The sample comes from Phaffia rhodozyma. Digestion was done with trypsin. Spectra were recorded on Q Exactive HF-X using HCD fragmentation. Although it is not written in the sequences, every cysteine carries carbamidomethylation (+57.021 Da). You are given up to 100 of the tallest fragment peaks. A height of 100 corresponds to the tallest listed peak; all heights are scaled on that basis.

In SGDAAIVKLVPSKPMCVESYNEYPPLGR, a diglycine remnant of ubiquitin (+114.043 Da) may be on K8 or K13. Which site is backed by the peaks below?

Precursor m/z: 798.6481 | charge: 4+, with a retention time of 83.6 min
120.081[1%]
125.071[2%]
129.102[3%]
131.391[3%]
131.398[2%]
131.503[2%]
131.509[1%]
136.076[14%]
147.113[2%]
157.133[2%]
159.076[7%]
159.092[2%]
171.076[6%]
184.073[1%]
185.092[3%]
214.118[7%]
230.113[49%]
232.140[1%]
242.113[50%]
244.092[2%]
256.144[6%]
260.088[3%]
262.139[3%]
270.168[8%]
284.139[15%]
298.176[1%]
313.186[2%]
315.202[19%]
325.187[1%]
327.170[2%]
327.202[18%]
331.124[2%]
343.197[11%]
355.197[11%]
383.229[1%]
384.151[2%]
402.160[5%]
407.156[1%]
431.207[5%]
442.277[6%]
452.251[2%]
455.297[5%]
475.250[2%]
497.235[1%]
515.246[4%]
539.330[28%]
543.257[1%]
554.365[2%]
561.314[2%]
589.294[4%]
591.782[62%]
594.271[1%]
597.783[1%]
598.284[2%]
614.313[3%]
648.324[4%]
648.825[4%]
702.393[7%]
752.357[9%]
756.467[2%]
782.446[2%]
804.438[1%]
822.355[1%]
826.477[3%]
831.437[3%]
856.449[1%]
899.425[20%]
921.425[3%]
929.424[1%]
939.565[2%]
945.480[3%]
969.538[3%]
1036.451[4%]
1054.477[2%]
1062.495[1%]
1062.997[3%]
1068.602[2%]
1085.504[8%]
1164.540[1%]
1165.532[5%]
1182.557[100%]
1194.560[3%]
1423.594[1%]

Result: site K8, SGDAAIVK[GG]LVPSKPMCVESYNEYPPLGR. The observation of b8 at 856.449, b9 at 969.538 and b10 at 1068.602 is consistent with K8 and inconsistent with K13.

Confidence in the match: 0.90
Fragment matches:
232.140  y2
442.277  y4
539.330  y5
270.168  y5++
702.393  y6
831.437  y7
945.480  y8
598.284  y10++
1062.495  y18++
260.088  b3
331.124  b4
402.160  b5
515.246  b6
614.313  b7
856.449  b8
969.538  b9
1068.602  b10
384.151  b5-H2O
497.235  b6-H2O
136.076  imm(Y)
1062.997  y18++ M+1